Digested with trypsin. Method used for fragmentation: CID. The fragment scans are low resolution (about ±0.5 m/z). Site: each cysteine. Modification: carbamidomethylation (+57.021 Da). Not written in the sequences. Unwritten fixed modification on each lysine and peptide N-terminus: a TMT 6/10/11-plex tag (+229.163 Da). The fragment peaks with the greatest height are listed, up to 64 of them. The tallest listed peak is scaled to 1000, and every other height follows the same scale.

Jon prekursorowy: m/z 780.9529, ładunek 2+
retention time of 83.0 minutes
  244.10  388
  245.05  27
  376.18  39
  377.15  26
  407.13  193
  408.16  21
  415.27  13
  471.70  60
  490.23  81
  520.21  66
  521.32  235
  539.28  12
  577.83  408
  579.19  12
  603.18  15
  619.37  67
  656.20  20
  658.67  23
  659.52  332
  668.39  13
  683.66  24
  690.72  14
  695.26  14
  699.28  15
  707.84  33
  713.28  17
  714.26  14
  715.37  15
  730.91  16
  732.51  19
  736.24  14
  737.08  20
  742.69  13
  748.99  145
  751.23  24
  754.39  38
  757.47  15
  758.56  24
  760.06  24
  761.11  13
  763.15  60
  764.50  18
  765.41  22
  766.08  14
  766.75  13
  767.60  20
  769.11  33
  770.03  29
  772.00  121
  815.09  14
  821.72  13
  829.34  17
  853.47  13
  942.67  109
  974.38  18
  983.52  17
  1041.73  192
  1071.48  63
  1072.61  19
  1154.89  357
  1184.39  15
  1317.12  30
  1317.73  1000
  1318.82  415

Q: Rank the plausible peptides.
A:
1. FLPGQGLVLYPQ (99%)

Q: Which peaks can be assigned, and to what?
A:
244.10  y2
407.13  y3
408.16  y3 isotope
490.23  b2
520.21  y4
619.37  y5
754.39  b5-H2O
772.00  precursor-H2O^2+
942.67  b7
1041.73  b8
1071.48  y10
1072.61  y10 isotope
1154.89  b9
1317.73  b10
1318.82  b10 isotope